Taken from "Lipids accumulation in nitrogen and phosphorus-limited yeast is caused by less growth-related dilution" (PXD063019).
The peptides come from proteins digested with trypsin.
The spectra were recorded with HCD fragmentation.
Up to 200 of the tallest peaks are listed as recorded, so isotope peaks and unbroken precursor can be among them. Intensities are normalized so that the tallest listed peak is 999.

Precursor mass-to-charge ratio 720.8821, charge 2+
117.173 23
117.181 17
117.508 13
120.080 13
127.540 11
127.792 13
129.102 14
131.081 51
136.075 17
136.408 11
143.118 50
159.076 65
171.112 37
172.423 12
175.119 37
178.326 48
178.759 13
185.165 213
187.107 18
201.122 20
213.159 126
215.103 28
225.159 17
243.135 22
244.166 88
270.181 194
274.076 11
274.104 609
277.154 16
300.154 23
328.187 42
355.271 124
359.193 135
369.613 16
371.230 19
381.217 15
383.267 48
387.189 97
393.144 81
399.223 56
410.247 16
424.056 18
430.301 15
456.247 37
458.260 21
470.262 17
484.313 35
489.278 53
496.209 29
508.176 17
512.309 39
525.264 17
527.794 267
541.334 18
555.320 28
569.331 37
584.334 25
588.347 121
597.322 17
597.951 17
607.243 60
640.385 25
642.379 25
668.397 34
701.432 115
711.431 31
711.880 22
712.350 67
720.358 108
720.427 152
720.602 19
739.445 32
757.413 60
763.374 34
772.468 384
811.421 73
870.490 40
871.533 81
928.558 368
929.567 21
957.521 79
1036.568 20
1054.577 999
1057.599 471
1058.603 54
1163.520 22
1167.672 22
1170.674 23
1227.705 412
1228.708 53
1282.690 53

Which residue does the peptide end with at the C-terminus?
K = lysine.

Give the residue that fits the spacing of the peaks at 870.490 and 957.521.
A difference of 87.031 is observed; it matches serine (S), residue mass 87.032.

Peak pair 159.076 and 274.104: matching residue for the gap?
The gap comes to 115.028. The residue that fits is aspartate (D), residue mass 115.027.

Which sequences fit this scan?
SADLPSLDALDVPK (almost certain, 98%)

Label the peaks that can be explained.
129.102: y(1)-H2O, 131.081: a(2), 159.076: b(2), 244.166: y(2), 274.104: b(3), 300.154: internal ADL, 328.187: internal LDV, 359.193: a(4), 387.189: b(4), 399.223: internal ALDV, 458.260: y(4), 470.262: y(9)-H2O²⁺, 527.794: y(10)²⁺, 584.334: y(11)²⁺, 597.322: internal PSLDAL, 642.379: y(6), 711.880: prec-H2O²⁺, 757.413: y(7), 870.490: y(8), 957.521: y(9), 1036.568: y(10)-H2O, 1054.577: y(10), 1167.672: y(11), 1282.690: y(12)
Looks chimeric with: IVGIEGVAIVNTVR, charge 2, m/z 720.43; its peaks: 175.119: y(1), 213.159: b(2), 270.181: b(3), 383.267: b(4), 489.278: y(4), 512.309: b(5), 569.331: b(6), 588.347: y(5), 668.397: b(7), 701.432: y(6), 772.468: y(7), 871.533: y(8), 928.558: y(9), 1057.599: y(10), 1227.705: y(12)